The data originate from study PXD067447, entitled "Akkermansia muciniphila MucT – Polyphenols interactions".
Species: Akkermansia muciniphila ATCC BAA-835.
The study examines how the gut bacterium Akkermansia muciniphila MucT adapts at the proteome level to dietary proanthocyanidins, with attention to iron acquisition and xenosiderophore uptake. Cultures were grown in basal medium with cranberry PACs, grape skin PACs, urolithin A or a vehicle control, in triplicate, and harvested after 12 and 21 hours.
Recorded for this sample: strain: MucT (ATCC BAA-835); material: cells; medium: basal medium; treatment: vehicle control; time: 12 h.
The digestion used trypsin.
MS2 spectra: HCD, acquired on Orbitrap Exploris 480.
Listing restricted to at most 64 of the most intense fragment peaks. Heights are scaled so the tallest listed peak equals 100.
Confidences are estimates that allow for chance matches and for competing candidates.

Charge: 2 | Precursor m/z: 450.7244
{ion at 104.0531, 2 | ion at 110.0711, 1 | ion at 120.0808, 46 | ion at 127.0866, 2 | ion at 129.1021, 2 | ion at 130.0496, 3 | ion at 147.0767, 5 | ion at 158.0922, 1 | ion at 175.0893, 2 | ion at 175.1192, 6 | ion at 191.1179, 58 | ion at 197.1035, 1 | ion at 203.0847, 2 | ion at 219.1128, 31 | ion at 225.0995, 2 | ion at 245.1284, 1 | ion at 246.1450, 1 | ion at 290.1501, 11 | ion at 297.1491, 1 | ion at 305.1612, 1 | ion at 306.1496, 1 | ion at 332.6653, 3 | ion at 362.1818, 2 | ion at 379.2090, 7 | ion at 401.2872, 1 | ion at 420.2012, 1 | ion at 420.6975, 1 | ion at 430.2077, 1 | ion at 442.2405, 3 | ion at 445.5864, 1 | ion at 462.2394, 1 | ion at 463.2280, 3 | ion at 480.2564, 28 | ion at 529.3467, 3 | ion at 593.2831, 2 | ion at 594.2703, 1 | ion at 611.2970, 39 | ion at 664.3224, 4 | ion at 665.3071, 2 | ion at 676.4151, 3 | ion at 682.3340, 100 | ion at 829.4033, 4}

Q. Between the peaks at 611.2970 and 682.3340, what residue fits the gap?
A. The gap amounts to 71.0370; the matching residue is alanine (A) at residue mass 71.0371.

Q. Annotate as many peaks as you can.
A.
ion	m/z
y_6	682.3340
a_2	191.1179
imm. F	120.0808
y_5	611.2970
b_2	219.1128
y_4	480.2564
b_3	290.1501
y_3	379.2090
y_1	175.1192
y_7	829.4033
y_6-H2O	664.3224
y_4-NH3	463.2280
y_6-H2O++	332.6653
y_6-NH3	665.3071
imm. M	104.0531
internal AM-CO	175.0893
y_3-NH3	362.1818
internal AM	203.0847
y_5-H2O	593.2831
y_5-NH3	594.2703
y_1-NH3	158.0922
y_2-NH3	305.1612
y_5-H2O++	297.1491
y_5++	306.1496

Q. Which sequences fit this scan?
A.
- AFAMTGFR - almost certain, 99%

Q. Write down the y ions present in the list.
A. y1, y3, y4, y5, y6 and y7.

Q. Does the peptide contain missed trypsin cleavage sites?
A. No missed sites.